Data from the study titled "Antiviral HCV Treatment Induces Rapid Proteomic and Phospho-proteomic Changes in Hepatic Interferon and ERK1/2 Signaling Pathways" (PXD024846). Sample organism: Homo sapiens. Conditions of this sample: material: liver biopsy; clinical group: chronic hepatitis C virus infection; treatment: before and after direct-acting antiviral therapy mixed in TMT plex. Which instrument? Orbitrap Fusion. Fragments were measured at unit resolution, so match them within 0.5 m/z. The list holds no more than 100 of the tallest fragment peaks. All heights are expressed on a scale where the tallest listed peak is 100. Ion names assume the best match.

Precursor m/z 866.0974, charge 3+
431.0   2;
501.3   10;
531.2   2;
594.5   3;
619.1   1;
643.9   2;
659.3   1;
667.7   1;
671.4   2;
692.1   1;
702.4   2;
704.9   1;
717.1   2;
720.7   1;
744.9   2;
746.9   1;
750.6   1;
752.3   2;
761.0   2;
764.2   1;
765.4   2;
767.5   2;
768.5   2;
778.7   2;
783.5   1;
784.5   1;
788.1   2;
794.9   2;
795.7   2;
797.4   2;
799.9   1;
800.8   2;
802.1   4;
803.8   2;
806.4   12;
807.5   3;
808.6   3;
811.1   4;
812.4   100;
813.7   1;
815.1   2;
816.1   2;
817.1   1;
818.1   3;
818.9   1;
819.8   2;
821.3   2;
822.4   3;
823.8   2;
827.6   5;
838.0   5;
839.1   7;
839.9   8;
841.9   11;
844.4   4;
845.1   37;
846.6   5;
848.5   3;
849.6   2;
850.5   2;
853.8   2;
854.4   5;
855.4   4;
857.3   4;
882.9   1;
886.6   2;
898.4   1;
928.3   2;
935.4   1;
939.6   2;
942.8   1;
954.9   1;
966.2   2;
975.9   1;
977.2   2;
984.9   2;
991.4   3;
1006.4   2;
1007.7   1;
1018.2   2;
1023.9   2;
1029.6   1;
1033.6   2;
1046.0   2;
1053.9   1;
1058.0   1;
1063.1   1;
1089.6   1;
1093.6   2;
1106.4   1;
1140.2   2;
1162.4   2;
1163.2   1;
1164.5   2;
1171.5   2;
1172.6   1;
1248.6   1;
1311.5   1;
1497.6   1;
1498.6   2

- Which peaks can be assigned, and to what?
  501.3 (b8-H3PO4++); 594.5 (b10-H3PO4++); 752.3 (b12++); 822.4 (b14-H2O++); 844.4 (b6-NH3); 846.6 (b15-H3PO4++); 1018.2 (y20-H3PO4++); 1033.6 (b17++); 1093.6 (y10); 1164.5 (y11)

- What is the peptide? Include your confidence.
  (tmt)-YAGALRAS(ph)GEM(ox)ASAQYITAALR
Conf.: high, 99%

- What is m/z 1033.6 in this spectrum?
  m/z 1033.6 is identified as b17++, representing the first 17 residues (YAGALRASGEMASAQYI), charge 2+.

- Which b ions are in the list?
  b12 and b17.